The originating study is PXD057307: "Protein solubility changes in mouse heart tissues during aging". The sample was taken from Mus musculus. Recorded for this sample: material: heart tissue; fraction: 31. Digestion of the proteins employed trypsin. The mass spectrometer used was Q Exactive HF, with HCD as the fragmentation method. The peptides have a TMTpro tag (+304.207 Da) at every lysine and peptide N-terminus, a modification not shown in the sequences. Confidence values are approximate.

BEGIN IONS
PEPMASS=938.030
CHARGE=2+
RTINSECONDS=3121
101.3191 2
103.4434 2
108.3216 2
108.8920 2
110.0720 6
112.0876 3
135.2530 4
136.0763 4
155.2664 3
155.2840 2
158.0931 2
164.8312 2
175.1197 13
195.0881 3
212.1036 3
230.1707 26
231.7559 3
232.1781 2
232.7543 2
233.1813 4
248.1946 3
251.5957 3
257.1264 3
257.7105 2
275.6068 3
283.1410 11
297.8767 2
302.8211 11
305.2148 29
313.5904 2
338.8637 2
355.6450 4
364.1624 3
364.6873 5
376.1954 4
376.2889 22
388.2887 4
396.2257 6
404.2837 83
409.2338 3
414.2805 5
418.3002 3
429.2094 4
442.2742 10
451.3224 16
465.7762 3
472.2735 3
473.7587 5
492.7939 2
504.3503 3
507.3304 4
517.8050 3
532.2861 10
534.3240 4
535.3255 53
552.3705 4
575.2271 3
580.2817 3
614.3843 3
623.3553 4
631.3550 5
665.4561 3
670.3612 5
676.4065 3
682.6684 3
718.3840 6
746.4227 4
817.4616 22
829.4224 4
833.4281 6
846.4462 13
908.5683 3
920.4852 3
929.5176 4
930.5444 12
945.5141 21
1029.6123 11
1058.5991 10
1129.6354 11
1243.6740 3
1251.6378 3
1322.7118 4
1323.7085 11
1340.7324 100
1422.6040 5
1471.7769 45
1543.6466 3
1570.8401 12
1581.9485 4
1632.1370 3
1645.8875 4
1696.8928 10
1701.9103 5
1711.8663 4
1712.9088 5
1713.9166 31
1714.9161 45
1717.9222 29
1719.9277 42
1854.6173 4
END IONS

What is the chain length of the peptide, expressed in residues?
Residues: 16.

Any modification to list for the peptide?
No modifications to list.

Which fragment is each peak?
175.1197 y1, 376.1954 y4, 532.2861 y6, 631.3550 y7, 718.3840 y8, 846.4462 y9, 945.5141 y10, 1058.5991 y11, 1129.6354 y12, 1243.6740 y13, 1340.7324 y14, 1471.7769 y15, 404.2837 b1, 535.3255 b2, 746.4227 b4, 817.4616 b5, 930.5444 b6, 1029.6123 b7, 158.0931 y1-NH3, 829.4224 y9-NH3, 1322.7118 y14-H2O, 1323.7085 y14-NH3, 376.2889 a1, 507.3304 a2, 929.5176 p-NH3(2+), 212.1036 int. PN, 283.1410 int. PNA, 396.2257 int. PNAI, 623.3553 int. PNAIVQ, 112.0876 imm R-NH3, 305.2148 whole tag

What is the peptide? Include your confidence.
VMPNAIVQSVGVSGGR
Match confidence: 0.99

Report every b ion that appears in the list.
b1, b2, b4, b5, b6 and b7.

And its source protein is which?
Apoptosis-inducing factor 1, mitochondrial (Aifm1, Q9Z0X1), residues 362 to 377; the same sequence is also encoded elsewhere (other genes: 1).